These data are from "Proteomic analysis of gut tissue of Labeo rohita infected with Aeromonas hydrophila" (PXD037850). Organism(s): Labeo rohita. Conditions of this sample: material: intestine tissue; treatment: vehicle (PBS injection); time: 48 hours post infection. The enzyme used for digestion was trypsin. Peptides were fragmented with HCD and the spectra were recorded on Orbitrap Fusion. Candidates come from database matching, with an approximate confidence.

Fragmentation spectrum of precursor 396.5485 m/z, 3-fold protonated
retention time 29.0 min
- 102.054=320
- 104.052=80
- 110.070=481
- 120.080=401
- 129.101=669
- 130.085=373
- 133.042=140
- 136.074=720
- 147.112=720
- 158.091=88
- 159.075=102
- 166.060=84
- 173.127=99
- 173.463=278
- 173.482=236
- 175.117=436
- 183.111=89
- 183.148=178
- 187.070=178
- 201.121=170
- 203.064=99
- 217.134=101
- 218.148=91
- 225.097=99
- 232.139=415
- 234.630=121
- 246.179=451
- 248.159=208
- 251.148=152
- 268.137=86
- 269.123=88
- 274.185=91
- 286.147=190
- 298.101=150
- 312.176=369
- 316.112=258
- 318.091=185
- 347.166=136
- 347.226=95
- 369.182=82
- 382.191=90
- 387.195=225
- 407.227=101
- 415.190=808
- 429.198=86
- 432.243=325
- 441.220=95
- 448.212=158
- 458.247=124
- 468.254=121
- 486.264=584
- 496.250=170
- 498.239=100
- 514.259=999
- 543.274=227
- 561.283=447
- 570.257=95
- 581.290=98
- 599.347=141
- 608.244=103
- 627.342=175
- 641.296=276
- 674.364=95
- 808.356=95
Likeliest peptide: EREVLEGEVK - very high, 99%
PTMs: none; Calculated mass: 1186.6194 Da; Error: +3.6 ppm; Cleavages seen: 7 of 9; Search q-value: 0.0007; Protein: Programmed cell death 6-interacting protein (ROHU_020734, A0A498NAQ7); Organism: Labeo rohita; Observed mass: 1186.624 Da; Order not shown by the fragments: E1-R2, G7-E8
Ions assigned:
514.259,b4
415.190,b3
147.112,y1
129.101,y1-H2O
486.264,a4
246.179,y2
561.283,y5
130.085,y1-NH3
432.243,y4
102.054,a1
316.112,int EGE
543.274,y5-H2O
387.195,a3
286.147,b2
627.342,b5
496.250,b4-H2O
298.101,int EGE-H2O
599.347,a5
674.364,y6
269.123,b2-NH3
429.198,int LEGE
268.137,b2-H2O